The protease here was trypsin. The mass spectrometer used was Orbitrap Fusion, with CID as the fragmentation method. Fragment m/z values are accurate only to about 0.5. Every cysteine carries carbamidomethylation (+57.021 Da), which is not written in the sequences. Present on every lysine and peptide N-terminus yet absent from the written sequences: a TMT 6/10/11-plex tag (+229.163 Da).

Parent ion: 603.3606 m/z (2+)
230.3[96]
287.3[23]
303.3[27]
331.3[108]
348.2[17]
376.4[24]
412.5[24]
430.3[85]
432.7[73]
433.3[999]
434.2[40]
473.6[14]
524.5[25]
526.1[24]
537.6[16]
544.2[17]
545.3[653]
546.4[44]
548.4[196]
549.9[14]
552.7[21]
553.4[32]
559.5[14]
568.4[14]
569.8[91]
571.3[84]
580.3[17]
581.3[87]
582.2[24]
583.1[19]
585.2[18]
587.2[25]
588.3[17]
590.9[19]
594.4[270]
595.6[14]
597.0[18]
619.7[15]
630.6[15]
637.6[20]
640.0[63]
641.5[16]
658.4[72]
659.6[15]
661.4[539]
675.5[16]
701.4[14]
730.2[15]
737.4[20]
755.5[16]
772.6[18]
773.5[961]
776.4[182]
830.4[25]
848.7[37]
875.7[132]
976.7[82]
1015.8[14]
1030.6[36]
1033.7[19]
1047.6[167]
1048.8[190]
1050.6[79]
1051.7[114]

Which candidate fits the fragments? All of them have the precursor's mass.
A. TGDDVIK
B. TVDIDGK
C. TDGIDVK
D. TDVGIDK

Choice B, TVDIDGK. Totals of matched b and y ions: 5 for A, 12 for B, 4 for C and 6 for D.

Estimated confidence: high, 99%
Peak annotations: y(1) (376.4) | y(2) (433.3) | y(3) (548.4) | y(4) (661.4) | y(5) (776.4) | y(6) (875.7) | b(1) (331.3) | b(2) (430.3) | b(3) (545.3) | b(4) (658.4) | b(5) (773.5) | b(6) (830.4) | a(1) (303.3) | p-H2O++ (594.4) | y(2) isotope (434.2) | b(3) isotope (546.4)